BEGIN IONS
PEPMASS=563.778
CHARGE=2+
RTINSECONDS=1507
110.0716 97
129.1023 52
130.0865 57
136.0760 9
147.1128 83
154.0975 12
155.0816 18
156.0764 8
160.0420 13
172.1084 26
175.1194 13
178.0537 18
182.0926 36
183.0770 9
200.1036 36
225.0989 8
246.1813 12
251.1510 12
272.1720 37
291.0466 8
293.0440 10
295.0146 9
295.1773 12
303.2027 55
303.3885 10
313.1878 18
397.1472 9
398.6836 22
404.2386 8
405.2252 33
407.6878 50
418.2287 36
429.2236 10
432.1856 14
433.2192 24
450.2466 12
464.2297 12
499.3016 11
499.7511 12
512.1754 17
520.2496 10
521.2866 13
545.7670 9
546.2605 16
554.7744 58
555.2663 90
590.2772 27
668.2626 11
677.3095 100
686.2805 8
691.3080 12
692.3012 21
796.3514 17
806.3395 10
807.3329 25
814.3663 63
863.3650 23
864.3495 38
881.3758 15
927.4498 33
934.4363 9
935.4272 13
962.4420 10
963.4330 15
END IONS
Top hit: QALHSGDDGVK
Estimated probability: 0.99
PTMs: none | Elemental formula: C46H75N15O18 | Calculated mass: 1125.5415 Da | Share of listed intensity explained: 78% | Bonds covered: 9 of 10 | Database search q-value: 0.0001 | Measured neutral mass: 1125.541 Da
Fragment annotation: [(110.0716, "immonium H"), (129.1023, "y1-H2O"), (130.0865, "y1-NH3"), (147.1128, "y1"), (172.1084, "a2"), (182.0926, "b2-H2O"), (183.0770, "b2-NH3"), (200.1036, "b2"), (225.0989, "internal-HS"), (246.1813, "y2"), (251.1510, "internal-LH"), (295.1773, "b3-H2O"), (303.2027, "y3"), (313.1878, "b3"), (397.1472, "internal-HSGD"), (398.6836, "y8-H2O^2+"), (407.6878, "y8^2+"), (418.2287, "y4"), (432.1856, "b9-H2O^2+"), (433.2192, "b4-NH3"), (450.2466, "b4"), (464.2297, "y9^2+"), (499.7511, "y10^2+"), (520.2496, "b5-NH3"), (554.7744, "p-H2O^2+"), (555.2663, "p-NH3^2+"), (590.2772, "y6"), (677.3095, "y7"), (692.3012, "b7-NH3"), (796.3514, "y8-H2O"), (806.3395, "b8-H2O"), (807.3329, "b8-NH3"), (814.3663, "y8"), (863.3650, "b9-H2O"), (864.3495, "b9-NH3"), (881.3758, "b9"), (927.4498, "y9"), (962.4420, "b10-H2O")]

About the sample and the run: The peptides result from digestion with trypsin. For these measurements the instrument was Q Exactive and fragmentation was done by HCD.